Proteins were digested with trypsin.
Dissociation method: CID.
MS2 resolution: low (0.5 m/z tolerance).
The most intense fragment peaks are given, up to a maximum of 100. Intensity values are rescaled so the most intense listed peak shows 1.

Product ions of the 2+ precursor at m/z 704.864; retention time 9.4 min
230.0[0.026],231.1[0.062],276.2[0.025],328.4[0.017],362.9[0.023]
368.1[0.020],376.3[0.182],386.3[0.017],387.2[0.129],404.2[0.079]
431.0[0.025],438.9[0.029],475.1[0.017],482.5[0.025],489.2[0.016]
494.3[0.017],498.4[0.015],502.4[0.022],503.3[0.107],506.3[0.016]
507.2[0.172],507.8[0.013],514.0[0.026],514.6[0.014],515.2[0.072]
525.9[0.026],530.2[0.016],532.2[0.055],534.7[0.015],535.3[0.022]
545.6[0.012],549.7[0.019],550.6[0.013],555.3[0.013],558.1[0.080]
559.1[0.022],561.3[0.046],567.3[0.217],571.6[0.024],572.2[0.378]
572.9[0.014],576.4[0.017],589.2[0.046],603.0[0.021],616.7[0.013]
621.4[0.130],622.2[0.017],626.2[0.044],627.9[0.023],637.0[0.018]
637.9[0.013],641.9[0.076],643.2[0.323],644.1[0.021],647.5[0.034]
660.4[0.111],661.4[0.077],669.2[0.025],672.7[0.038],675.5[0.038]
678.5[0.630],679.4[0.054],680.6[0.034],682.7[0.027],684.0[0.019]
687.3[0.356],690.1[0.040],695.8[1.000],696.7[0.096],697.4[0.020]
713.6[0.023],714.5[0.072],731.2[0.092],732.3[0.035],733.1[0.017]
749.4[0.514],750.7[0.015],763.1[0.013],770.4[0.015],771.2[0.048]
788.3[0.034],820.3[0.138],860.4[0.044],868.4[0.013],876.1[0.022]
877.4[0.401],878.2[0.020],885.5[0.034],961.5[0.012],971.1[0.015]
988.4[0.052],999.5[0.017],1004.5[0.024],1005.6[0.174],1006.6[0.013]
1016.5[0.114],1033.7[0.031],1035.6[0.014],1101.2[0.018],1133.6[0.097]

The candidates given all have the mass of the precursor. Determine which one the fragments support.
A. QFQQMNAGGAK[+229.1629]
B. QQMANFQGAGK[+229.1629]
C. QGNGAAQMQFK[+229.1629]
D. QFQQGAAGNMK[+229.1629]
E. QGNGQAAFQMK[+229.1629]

Which one? D, QFQQGAAGNMK[+229.1629]. In terms of matched b and y ions, the counts are 12 for A, 5 for B, 3 for C, 20 for D and 4 for E.

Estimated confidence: 0.99
Peak identities: 276.2: b2, 376.3: y1, 387.2: b3-NH3, 404.2: b3, 503.3: y8++, 507.2: y2, 515.2: b4-NH3, 561.3: a5, 567.3: y9++, 572.2: b5-NH3, 589.2: b5, 621.4: y3, 660.4: b6, 678.5: y4, 679.4: y4 iso1, 695.8: parent-H2O++, 749.4: y5, 788.3: b8, 820.3: y6, 860.4: y7-NH3, 877.4: y7, 878.2: y7 iso1, 885.5: b9-NH3, 1005.6: y8, 1006.6: y8 iso1, 1016.5: b10-NH3, 1133.6: y9